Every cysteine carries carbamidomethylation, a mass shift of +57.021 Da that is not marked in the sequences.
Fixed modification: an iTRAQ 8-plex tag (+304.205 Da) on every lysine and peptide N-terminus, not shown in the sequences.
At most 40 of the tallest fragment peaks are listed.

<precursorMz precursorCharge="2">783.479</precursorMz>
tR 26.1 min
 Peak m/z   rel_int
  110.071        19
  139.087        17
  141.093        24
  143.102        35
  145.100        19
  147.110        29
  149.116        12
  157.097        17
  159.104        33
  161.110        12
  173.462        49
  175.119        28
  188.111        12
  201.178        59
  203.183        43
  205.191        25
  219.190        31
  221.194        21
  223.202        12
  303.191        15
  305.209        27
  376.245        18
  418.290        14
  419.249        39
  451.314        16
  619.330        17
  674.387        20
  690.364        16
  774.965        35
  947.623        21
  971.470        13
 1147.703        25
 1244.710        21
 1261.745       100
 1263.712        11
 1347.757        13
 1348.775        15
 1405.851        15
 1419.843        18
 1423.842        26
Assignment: NAEAVKGLR (high)
Calculated monoisotopic mass: 1564.9510 Da
Explained intensity: 31%
Observed mass: 1564.943 Da
Residues the ladder does not order: A2-E3, V5-L8
Labelled peaks:
y1	175.119
cleaved tag	305.209
b1	419.249
b3	619.330
b4	690.364
precursor-NH3²⁺	774.965
y6	947.623
y8	1147.703
b7-NH3	1261.745

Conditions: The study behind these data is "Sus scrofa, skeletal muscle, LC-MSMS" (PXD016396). The specimen is from Sus scrofa domesticus. Recorded for this sample: run type: fraction series; strain: Duroc x Landrace x Large White crossbred; material: longissimus dorsi skeletal muscle; multiplexed diets: control (1.31% lysine), lysine deficiency (0.83% lysine), lysine rescue, pooled reference; fraction: 14. Digested with trypsin. The instrument was Orbitrap Fusion, and the fragmentation method was HCD.